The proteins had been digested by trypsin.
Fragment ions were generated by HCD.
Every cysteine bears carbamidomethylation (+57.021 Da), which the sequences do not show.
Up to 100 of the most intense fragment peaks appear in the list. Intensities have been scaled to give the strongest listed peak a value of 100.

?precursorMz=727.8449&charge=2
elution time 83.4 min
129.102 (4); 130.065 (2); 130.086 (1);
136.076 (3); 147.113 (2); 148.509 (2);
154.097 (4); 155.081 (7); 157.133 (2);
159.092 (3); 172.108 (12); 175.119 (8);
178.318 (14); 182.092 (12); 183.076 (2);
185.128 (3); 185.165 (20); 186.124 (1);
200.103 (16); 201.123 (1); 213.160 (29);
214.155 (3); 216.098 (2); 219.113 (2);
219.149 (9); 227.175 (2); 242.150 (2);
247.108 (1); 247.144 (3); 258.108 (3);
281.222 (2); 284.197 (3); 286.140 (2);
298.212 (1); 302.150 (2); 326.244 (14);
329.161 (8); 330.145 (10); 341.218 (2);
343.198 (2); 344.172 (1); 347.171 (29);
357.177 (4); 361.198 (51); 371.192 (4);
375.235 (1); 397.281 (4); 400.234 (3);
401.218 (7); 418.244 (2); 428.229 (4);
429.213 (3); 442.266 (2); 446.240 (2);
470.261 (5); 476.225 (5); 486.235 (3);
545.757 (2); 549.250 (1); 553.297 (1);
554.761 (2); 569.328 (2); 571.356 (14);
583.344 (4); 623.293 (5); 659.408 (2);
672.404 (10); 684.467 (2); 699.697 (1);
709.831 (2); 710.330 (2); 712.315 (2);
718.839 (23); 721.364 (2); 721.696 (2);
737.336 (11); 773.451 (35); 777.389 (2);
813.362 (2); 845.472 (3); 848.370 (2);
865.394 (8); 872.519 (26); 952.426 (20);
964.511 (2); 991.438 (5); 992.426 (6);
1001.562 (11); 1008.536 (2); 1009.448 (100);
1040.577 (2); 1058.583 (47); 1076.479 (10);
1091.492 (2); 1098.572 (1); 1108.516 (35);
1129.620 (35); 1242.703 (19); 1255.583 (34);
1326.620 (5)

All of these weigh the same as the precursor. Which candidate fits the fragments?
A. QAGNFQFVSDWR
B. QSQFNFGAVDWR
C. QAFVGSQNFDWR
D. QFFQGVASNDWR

The answer is QAFVGSQNFDWR, option C. Compare the matched b and y ions: 6 for A, 5 for B, 15 for C and 4 for D.

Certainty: 99%
Explained peaks: {"159.092": "immonium W", "172.108": "a(2)", "175.119": "y(1)", "182.092": "b(2)-H2O", "183.076": "b(2)-NH3", "200.103": "b(2)", "216.098": "internal-SQ", "219.113": "internal-AF", "219.149": "internal-FV-CO", "247.144": "internal-FV", "329.161": "b(3)-H2O", "330.145": "b(3)-NH3", "344.172": "y(2)-NH3", "347.171": "b(3)", "361.198": "y(2)", "418.244": "a(4)", "428.229": "b(4)-H2O", "429.213": "b(4)-NH3", "446.240": "b(4)", "476.225": "y(3)", "486.235": "b(5)-NH3", "545.757": "y(9)-H2O^2", "554.761": "y(9)^2", "623.293": "y(4)", "718.839": "precursor-H2O^2", "737.336": "y(5)", "848.370": "y(6)-NH3", "865.394": "y(6)", "952.426": "y(7)", "991.438": "y(8)-H2O", "992.426": "y(8)-NH3", "1009.448": "y(8)", "1076.479": "b(10)-H2O", "1091.492": "y(9)-NH3", "1108.516": "y(9)", "1255.583": "y(10)", "1326.620": "y(11)"}